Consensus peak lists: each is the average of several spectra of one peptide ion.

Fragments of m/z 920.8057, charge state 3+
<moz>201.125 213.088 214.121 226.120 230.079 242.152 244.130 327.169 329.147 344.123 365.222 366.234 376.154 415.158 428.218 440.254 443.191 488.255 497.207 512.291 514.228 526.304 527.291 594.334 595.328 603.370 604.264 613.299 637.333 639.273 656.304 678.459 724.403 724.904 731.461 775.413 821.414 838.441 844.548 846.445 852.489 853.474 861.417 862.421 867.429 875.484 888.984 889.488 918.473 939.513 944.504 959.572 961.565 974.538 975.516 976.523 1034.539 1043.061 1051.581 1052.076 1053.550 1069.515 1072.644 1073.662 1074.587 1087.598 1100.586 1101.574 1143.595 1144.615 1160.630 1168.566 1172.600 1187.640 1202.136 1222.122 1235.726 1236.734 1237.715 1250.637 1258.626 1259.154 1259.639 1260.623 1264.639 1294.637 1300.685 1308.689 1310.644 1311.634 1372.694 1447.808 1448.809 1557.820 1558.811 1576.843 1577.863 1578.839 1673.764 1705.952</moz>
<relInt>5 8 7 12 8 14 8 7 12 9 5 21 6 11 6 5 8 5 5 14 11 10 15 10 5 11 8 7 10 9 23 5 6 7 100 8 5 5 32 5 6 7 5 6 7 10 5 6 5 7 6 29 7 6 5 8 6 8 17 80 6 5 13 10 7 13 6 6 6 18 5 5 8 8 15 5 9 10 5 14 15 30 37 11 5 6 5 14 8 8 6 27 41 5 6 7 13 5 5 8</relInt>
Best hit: VVNDN(mmts)APQTAKEPDYLDIPAFLRK
Confidence: 90%
Elemental formula: C123H194N32O38S
Monoisotopic mass: 2759.3953 Da
Intensity explained: 35%
Bonds covered: 9 of 23
Taxon: Escherichia coli
Order taken from the database: V1-D4, N5-A6, P7-K11, P13-D14, P19-K24
Peak identities: int. PQT (327.169) | int. VND (329.147) | y6 2+ (366.234) | int. PDY (376.154) | b4 (428.218) | int. PQTAK (526.304) | int. PDYLD (604.264) | y12 2+ (724.403) | y12 2+ iso1 (724.904) | y6 (731.461) | y7 (844.548) | y8 (959.572) | y18-NH3 2+ (1043.061) | y18 2+ (1051.581) | y9 (1072.644) | y9 iso1 (1073.662) | y10 (1235.726) | y10 iso1 (1236.734) | y12 (1447.808) | y12 iso1 (1448.809) | y13 (1576.843) | y13 iso1 (1577.863)

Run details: This sample is of Escherichia coli origin. Fragment ions were generated by HCD.